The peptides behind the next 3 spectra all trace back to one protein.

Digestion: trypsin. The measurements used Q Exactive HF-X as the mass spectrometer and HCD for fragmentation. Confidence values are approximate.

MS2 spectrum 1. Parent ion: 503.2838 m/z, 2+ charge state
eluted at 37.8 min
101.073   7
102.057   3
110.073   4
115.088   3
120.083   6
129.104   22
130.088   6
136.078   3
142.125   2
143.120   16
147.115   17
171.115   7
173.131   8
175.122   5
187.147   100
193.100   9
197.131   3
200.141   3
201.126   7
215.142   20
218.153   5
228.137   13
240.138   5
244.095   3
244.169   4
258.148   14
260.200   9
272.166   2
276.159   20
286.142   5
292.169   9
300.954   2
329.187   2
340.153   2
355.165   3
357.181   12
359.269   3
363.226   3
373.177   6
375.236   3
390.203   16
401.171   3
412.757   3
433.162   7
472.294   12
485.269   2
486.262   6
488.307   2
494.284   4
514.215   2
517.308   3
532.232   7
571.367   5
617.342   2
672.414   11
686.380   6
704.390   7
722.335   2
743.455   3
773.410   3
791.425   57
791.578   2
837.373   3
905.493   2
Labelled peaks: 147.115 -> y1 +K; 260.200 -> y2 +L; 359.269 -> y3 +V; 704.390 -> y6 +SEE; 791.425 -> y7 +S; 215.142 -> b2 +TL; 129.104 -> y1-H2O; 130.088 -> y1-NH3; 686.380 -> y6-H2O; 773.410 -> y7-H2O; 197.131 -> b2-H2O; 187.147 -> a2; 494.284 -> precursor-H2O++; 173.131 -> LS-CO internal; 201.126 -> LS internal; 433.162 -> SSEE internal; 102.057 -> immonium E
Candidates, best first:
1) TLSSEEVLK: 0.99

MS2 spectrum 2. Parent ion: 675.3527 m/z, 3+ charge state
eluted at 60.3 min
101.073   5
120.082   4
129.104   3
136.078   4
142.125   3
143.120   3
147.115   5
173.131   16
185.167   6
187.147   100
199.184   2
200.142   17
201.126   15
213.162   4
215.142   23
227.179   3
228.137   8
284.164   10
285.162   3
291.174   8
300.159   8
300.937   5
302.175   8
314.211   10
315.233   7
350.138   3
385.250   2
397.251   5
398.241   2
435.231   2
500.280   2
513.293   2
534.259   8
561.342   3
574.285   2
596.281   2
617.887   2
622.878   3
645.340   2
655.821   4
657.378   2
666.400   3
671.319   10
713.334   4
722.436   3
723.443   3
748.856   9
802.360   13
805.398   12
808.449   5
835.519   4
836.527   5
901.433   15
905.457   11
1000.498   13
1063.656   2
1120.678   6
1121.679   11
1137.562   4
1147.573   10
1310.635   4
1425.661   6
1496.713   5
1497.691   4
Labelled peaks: 147.115 -> y1 +K; 534.259 -> y5; 671.319 -> y6 +H; 802.360 -> y7 +M; 901.433 -> y8 +V; 1000.498 -> y9 +V; 1147.573 -> y10 +F; 574.285 -> y10++; 1310.635 -> y11 +Y; 655.821 -> y11++; 1425.661 -> y12 +D; 713.334 -> y12++; 1496.713 -> y13 +A; 748.856 -> y13++; 805.398 -> y14++ +L; 905.457 -> y16++ +SI; 215.142 -> b2 +TI; 302.175 -> b3 +S; 129.104 -> y1-H2O; 284.164 -> b3-H2O; 397.251 -> b4-H2O; 187.147 -> a2; 173.131 -> IS-CO internal; 199.184 -> IL-CO internal; 201.126 -> IS internal; 227.179 -> IL internal; 300.159 -> LAD internal; 314.211 -> ISI internal; 350.138 -> ADY internal; 385.250 -> SILA internal; 120.082 -> immonium F; 136.078 -> immonium Y
Candidates, best first:
1) TISILADYFVVMHGNSEK: 0.99

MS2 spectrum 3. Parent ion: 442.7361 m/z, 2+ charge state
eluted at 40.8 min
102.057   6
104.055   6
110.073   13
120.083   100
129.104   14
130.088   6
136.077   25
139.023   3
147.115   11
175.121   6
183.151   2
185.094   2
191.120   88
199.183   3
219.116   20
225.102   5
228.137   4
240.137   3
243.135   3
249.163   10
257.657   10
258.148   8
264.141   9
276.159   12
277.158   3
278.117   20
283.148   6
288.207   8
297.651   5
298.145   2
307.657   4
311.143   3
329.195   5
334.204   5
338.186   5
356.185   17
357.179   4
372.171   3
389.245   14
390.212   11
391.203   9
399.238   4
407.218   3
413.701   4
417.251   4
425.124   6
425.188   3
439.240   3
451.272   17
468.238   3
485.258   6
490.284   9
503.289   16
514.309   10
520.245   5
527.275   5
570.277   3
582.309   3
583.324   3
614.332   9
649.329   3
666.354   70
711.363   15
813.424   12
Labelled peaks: 147.115 -> y1 +K; 276.159 -> y2 +E; 389.245 -> y3 +L; 503.289 -> y4 +N; 666.354 -> y5 +Y; 813.424 -> y6 +F; 407.218 -> y6++; 219.116 -> b2 +AF; 129.104 -> y1-H2O; 130.088 -> y1-NH3; 258.148 -> y2-H2O; 649.329 -> y5-NH3; 191.120 -> a2; 228.137 -> NL internal; 243.135 -> LE internal; 278.117 -> YN internal; 283.148 -> FY-CO internal; 311.143 -> FY internal; 357.179 -> NLE internal; 391.203 -> YNL internal; 425.188 -> FYN internal; 520.245 -> YNLE internal; 102.057 -> immonium E; 120.083 -> immonium F; 136.077 -> immonium Y
Candidates, best first:
1) AFYNLEK: 0.99
Probably mixed in: LSHFPIM(ox)VDPSHGTGR/4 at m/z 442.48, with 175.121 -> y1; 338.186 -> b3; 390.212 -> y4; 485.258 -> b4; 527.275 -> y5; 582.309 -> b5; 711.363 -> y7

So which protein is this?
Ribosomal silencing factor RsfS (rsfS, A0AAW9KDD1, Carnobacterium maltaromaticum).

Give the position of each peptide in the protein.
TLSSEEVLK (2-10), TISILADYFVVMHGNSEK (31-48), AFYNLEK (98-104).

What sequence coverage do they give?
29% of the protein: 34 of 119 residues.